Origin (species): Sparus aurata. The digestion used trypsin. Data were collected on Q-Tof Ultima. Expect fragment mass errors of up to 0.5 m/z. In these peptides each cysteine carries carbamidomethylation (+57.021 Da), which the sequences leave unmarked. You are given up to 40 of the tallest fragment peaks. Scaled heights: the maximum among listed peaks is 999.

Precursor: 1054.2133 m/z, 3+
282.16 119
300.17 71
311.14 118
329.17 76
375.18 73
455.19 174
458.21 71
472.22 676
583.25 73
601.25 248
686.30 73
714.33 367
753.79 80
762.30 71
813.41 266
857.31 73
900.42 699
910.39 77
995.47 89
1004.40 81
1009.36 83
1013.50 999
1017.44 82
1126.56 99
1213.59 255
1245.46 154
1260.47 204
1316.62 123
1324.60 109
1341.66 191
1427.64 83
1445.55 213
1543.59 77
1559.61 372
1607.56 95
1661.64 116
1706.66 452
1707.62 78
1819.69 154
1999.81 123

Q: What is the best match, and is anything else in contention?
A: VTVFQQNQHYAENFIQSIISVIEPAER [99%]

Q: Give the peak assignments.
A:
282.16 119 b_3-H2O
300.17 71 b_3
311.14 118 n/a
329.17 76 n/a
375.18 73 y_3
455.19 174 y_4-NH3
458.21 71 n/a
472.22 676 y_4
583.25 73 y_5-H2O
601.25 248 y_5
686.30 73 b_6-NH3
714.33 367 y_6
753.79 80 n/a
762.30 71 n/a
813.41 266 y_7
857.31 73 n/a
900.42 699 y_8
910.39 77 b_15^2+
995.47 89 y_9-H2O
1004.40 81 n/a
1009.36 83 b_17-NH3^2+ or b_17-H2O^2+
1013.50 999 y_9
1017.44 82 n/a
1126.56 99 y_10
1213.59 255 y_11
1245.46 154 b_10
1260.47 204 n/a
1316.62 123 b_11
1324.60 109 y_12-NH3
1341.66 191 y_12
1427.64 83 b_12-H2O
1445.55 213 b_12
1543.59 77 n/a
1559.61 372 b_13
1607.56 95 n/a
1661.64 116 n/a
1706.66 452 b_14
1707.62 78 b_14 iso1
1819.69 154 b_15
1999.81 123 n/a

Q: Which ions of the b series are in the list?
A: b3, b10, b11, b12, b13, b14 and b15.

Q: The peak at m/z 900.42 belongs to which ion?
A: Ion y_8 is the peak at m/z 900.42: the last 8 residues (SVIEPAER), charge 1+.